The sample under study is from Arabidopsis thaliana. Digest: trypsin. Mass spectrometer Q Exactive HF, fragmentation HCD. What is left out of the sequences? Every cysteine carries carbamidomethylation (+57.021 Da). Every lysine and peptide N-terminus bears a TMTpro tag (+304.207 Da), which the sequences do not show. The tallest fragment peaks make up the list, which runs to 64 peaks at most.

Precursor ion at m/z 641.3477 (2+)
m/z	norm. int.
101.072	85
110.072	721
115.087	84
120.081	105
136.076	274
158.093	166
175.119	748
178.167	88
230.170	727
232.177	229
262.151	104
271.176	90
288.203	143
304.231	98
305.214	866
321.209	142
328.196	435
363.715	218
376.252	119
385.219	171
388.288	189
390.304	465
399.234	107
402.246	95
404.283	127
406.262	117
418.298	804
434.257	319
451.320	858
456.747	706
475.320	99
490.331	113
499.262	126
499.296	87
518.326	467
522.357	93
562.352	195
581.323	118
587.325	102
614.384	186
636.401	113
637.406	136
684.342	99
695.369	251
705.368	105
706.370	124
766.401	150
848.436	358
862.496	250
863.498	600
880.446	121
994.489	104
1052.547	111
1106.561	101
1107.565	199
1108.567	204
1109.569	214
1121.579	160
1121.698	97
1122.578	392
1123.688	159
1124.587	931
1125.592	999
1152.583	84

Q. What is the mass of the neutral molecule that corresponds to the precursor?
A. Result 1280.681 Da; calc: (m/z − 1.00728) × 2.

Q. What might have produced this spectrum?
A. EFNANNIR
Confidence: 0.99

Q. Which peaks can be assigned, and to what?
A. F immonium 120.08 | y1-NH3 158.09 | y1 175.12 | y2-NH3 271.18 | y2 288.20 | tag ion 305.21 | y3-NH3 385.22 | y3 402.25 | a1 406.26 | b1 434.26 | y4-NH3 499.26 | b2 581.32 | y5 587.33 | y6-NH3 684.34 | b3 695.37 | b4 766.40 | y7 848.44 | b5 880.45 | b6 994.49 | b7 1107.57 | b7 isotope 1108.57 | b7 2nd isotope 1109.57

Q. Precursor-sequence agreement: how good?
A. +0.8 ppm, based on a calculated m/z of 641.3472.